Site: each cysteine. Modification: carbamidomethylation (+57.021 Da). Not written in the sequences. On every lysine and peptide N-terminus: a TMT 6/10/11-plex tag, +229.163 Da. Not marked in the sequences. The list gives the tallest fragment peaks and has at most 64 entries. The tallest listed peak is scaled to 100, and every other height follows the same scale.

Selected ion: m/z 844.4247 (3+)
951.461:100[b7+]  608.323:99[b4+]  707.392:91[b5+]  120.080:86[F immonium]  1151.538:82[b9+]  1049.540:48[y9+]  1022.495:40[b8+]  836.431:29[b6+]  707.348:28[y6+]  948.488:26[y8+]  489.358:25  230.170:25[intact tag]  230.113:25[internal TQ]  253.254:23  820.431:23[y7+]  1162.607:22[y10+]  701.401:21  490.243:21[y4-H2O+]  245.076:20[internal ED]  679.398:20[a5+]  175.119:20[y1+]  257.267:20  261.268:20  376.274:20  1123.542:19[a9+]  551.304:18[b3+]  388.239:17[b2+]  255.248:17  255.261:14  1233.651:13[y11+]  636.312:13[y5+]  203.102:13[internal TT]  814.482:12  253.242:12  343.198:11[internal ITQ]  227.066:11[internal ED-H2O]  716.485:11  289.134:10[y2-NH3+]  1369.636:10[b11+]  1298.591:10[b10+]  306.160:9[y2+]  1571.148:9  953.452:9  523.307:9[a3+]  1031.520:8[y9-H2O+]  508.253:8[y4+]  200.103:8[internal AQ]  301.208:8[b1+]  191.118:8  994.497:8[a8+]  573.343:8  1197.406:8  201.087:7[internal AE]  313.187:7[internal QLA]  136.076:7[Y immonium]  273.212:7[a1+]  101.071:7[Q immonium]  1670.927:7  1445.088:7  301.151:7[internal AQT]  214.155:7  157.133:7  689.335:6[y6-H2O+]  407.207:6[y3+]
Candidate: ASYGVEDAEFAITQLAQTTMR, probability 99%
Formula: C107[13C]4H176N27[15N]O37S
Calculated monoisotopic mass: 2530.2576 Da
Error: -2.1 ppm
Matched intensity: 80%
Order not fixed by the main ion series: none

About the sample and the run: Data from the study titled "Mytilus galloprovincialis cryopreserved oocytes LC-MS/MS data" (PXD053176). Sample from Mytilus galloprovincialis. Sample conditions: material: oocytes; multiplexed conditions: seawater control, DMSO 1.5 M, ethylene glycol 1.5 M, each cryoprotectant with flash freezing or monitored slow freezing; fraction: 5. Cleaved with trypsin. Spectrometer: LTQ Orbitrap Elite.